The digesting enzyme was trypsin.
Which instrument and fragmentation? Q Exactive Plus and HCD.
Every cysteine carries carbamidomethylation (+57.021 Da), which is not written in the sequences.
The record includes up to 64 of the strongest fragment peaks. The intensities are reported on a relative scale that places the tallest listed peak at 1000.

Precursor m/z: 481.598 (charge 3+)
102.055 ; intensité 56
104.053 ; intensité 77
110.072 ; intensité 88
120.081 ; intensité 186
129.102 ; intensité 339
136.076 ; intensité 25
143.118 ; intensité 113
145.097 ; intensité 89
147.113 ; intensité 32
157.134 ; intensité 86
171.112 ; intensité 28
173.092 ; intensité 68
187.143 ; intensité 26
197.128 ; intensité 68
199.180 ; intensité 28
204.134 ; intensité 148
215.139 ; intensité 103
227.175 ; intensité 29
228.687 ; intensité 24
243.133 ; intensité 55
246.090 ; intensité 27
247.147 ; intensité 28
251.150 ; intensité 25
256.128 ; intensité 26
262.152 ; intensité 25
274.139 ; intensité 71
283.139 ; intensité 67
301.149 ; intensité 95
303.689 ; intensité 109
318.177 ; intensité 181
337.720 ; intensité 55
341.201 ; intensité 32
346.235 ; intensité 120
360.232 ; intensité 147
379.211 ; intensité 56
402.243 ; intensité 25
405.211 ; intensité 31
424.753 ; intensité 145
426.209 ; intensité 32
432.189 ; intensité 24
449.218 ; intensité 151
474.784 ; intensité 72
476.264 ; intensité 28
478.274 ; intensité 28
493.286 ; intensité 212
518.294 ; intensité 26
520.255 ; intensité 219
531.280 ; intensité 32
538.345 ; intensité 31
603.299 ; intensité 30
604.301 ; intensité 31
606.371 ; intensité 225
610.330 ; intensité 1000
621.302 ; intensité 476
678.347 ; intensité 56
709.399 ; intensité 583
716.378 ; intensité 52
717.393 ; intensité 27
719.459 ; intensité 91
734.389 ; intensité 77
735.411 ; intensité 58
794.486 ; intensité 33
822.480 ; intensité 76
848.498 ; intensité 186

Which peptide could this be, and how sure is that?
1. AIRPGDVLTAMNGK (99%)

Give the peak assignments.
mz,ion
104.05,M immonium
129.10,y1-H2O
145.10,internal-TA-CO
147.11,y1
157.13,a2
173.09,internal-TA
187.14,internal-LT-CO
197.13,internal-LT-H2O
204.13,y2
215.14,internal-LT
246.09,internal-MN
301.15,y3-NH3
318.18,y3
426.21,internal-RPGD
432.19,y4-NH3
449.22,y4
478.27,b5-NH3
520.26,y5
610.33,b6
621.30,y6
709.40,b7
716.38,y7-H2O
734.39,y7
794.49,a8
822.48,b8

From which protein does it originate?
Probable cytosol aminopeptidase (pepA, A0A0H3C759), residues 355 to 368.

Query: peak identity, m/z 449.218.
The peak at m/z 449.218 comes from y4, that is, the last 4 residues (MNGK), charge 1+.

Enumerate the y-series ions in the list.
y1, y2, y3, y4, y5, y6 and y7.

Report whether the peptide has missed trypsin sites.
Count: 0.